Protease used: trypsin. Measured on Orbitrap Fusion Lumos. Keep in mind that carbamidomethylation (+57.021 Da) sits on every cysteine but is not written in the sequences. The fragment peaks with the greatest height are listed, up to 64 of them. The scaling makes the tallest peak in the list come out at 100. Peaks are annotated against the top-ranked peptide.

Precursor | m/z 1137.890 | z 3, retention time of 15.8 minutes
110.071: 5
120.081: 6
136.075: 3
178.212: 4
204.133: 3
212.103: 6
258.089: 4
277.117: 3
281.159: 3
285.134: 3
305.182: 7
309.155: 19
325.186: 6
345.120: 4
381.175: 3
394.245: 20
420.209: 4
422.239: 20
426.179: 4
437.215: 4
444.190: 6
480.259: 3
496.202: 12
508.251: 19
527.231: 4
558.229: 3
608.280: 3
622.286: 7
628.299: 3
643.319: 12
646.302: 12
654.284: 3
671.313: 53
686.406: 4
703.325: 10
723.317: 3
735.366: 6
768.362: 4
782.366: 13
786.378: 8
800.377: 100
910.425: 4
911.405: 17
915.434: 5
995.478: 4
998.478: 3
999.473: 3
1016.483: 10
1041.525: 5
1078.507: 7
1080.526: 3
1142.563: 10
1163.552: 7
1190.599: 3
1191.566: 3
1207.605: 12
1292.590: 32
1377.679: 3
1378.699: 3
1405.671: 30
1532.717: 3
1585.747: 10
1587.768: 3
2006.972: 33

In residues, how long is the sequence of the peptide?
31 residues long.

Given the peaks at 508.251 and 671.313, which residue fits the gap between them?
Delta = 163.062; match: tyrosine (Y) (residue mass 163.063).

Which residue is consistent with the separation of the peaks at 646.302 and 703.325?
The gap is 57.023, which matches glycine (G), residue mass 57.021.

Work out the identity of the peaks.
204.133	y2
305.182	y3
420.209	y4
646.302	y6
703.325	y7
800.377	y8
1041.525	y10
1142.563	y11
1585.747	y15
2006.972	y19
437.215	b4
508.251	b5
671.313	b6
768.362	b7
915.434	b8
1016.483	b9
1163.552	b10
1292.590	b11
1405.671	b12
628.299	y6-H2O
782.366	y8-H2O
910.425	y9-H2O
911.405	y9-NH3
995.478	y19-NH3^2
998.478	b9-H2O
480.259	a5
643.319	a6
1377.679	a12
212.103	internal-PN
258.089	internal-PC
277.117	internal-FE
309.155	internal-PPN
325.186	internal-PNL
345.120	internal-PCS
381.175	internal-PGPE
422.239	internal-IPPN
444.190	internal-PCSV
496.202	internal-PGPED
622.286	internal-PFTFE
735.366	internal-PFTFEI
110.071	H immonium
120.081	F immonium
136.075	Y immonium
999.473	b9-H2O M+1

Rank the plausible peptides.
LGEHAYPFTFEIPPNLPCSVTLQPGPEDTGK
Posterior probability: 99%

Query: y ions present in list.
y2, y3, y4, y6, y7, y8, y10, y11, y15 and y19.

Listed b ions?
b4, b5, b6, b7, b8, b9, b10, b11 and b12.